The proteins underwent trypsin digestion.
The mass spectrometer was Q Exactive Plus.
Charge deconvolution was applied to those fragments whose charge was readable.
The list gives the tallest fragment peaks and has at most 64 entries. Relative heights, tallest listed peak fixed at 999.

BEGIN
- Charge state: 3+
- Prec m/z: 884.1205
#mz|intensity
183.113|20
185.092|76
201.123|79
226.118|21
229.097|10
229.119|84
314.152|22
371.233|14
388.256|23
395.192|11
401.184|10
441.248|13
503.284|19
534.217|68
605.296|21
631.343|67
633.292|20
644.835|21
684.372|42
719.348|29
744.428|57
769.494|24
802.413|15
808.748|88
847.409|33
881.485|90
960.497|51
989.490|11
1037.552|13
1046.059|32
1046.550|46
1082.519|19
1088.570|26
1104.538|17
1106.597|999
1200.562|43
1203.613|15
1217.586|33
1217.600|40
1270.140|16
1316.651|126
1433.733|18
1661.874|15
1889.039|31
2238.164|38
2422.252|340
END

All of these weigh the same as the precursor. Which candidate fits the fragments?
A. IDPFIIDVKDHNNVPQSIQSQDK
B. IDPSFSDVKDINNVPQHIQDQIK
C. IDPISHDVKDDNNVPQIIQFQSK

IDPSFSDVKDINNVPQHIQDQIK, choice B. Count of matched b and y ions: 3 for A, 17 for B and 2 for C.

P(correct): 99%
Ions assigned: 185.092 -> int(PS); 201.123 -> a2; 226.118 -> int(PQ); 229.119 -> b2; 371.233 -> y3-NH3; 388.256 -> y3; 395.192 -> b4-H2O; 441.248 -> y7++; 503.284 -> y4; 534.217 -> int(PSFSD); 631.343 -> y5; 633.292 -> int(PSFSDV); 719.348 -> int(PQHIQD); 744.428 -> y6; 881.485 -> y7; 989.490 -> b9; 1037.552 -> y18-NH3++; 1046.059 -> y18++; 1088.570 -> y9-H2O; 1104.538 -> b10; 1106.597 -> y9; 1200.562 -> b11-NH3; 1217.600 -> b11; 1433.733 -> y12; 1661.874 -> y14; 1889.039 -> y16; 2238.164 -> y19; 2422.252 -> y21